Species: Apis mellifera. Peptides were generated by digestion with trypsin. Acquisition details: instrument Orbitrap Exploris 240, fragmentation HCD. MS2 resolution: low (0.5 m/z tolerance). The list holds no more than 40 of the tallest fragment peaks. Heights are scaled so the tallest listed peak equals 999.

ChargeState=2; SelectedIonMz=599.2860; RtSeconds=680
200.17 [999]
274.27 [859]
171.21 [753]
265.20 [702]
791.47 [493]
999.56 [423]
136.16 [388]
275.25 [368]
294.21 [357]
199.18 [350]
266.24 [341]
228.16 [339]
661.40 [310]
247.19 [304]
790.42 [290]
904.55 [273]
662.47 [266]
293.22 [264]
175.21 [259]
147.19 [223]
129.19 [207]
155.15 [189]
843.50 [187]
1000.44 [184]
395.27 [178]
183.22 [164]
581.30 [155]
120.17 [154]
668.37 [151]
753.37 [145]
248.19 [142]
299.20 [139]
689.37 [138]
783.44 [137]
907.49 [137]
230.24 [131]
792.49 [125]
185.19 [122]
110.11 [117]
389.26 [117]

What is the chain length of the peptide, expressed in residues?
It contains 11 residues.

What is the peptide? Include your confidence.
VVSEDGSETFK
Conf.: confident
Alternatives: none

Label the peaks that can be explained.
120.17 (immonium F) | 129.19 (y1-H2O) | 147.19 (y1) | 171.21 (a2) | 199.18 (b2) | 294.21 (y2) | 395.27 (y3) | 668.37 (y6) | 783.44 (y7) | 904.55 (b9) | 999.56 (y9) | 1000.44 (y9 isotope)

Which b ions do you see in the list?
b2 and b9.

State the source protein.
Hexamerin 70b (Hex70b, Q6J4Q1), residues 580 to 590.

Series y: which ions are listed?
y1, y2, y3, y6, y7 and y9.